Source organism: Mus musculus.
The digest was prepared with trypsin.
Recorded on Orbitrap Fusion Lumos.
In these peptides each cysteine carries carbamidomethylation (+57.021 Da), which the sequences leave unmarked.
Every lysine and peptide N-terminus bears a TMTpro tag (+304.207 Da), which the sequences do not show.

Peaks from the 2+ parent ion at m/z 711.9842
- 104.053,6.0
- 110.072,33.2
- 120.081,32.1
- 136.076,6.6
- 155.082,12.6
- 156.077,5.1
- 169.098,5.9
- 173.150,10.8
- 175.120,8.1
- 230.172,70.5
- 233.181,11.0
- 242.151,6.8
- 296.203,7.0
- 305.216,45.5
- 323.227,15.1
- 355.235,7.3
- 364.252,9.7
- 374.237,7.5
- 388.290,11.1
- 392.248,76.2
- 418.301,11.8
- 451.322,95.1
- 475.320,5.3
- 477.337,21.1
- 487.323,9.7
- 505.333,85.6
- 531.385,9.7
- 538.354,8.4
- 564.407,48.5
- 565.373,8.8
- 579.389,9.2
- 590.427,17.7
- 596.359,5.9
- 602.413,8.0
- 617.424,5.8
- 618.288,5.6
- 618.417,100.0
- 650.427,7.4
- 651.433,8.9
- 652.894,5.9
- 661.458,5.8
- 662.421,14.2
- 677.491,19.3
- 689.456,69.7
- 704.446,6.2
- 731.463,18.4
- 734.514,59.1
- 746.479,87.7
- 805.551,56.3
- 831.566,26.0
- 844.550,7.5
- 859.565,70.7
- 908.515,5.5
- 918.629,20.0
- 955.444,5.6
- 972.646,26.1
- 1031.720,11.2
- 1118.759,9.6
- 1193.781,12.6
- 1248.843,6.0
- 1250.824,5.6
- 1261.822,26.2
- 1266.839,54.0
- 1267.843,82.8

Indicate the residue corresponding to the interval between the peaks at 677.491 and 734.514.
The gap amounts to 57.023; the matching residue is glycine (G) at residue mass 57.021.

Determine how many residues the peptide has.
It contains 8 residues.

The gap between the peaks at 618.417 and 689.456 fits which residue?
Spacing 71.039 -> alanine (A), residue mass 71.037.

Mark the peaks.
451.322 = y1, 564.407 = y2, 677.491 = y3, 734.514 = y4, 805.551 = y5, 918.629 = y6, 1031.720 = y7, 392.248 = b1, 505.333 = b2, 618.417 = b3, 689.456 = b4, 746.479 = b5, 859.565 = b6, 972.646 = b7, 487.323 = b2-H2O, 364.252 = a1, 477.337 = a2, 590.427 = a3, 661.458 = a4, 831.566 = a6, 242.151 = int LAG, 355.235 = int LLAG, 305.216 = cleaved tag

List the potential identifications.
SLLAGLLK
Assignment confidence: confident, 99%
Next best: none